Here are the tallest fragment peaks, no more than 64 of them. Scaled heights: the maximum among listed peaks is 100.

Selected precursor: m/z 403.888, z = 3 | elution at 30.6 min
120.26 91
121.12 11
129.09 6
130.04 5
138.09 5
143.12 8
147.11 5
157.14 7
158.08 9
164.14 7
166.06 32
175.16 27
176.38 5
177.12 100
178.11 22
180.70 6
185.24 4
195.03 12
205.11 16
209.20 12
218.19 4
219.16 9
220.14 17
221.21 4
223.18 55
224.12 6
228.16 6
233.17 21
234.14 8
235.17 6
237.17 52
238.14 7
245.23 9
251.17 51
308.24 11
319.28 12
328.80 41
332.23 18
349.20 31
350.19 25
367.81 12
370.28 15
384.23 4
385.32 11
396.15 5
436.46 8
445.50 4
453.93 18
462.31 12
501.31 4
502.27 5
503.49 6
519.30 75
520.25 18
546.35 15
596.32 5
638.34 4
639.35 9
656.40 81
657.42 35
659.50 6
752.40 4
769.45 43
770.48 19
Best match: GFVHLHGLSSR (prob. 0.99)
PTMs: none
Theoretical neutral mass: 1208.6414 Da
Matched intensity: 55%
Bond coverage: 8 of 10
Protein: Argininosuccinate synthase (argG, A0QYS6)
Location: 380-390
Species: Mycolicibacterium smegmatis
Residues the ladder does not order: G1-F2
Interpreted peaks:
120.26 F immonium
157.14 y1-H2O
158.08 y1-NH3
175.16 y1
177.12 a2
205.11 b2
328.80 y6 2+
349.20 y3
385.32 y7 2+
453.93 y8 2+
462.31 y4
501.31 y5-H2O
502.27 y5-NH3
503.49 y9 2+
519.30 y5
520.25 y5 isotope
638.34 y6-H2O
639.35 y6-NH3
656.40 y6
657.42 y6 isotope
752.40 y7-NH3
769.45 y7
770.48 y7 isotope

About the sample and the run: Taxonomy: Mycolicibacterium smegmatis. Conditions of this sample: material: whole cells; medium: Middlebrook 7H9; time: mid-exponential phase (OD600 0.8); genotype: nagA deletion mutant. Enzyme used for proteolysis: trypsin. The mass spectrometer was Orbitrap Fusion. Expect fragment mass errors of up to 0.5 m/z.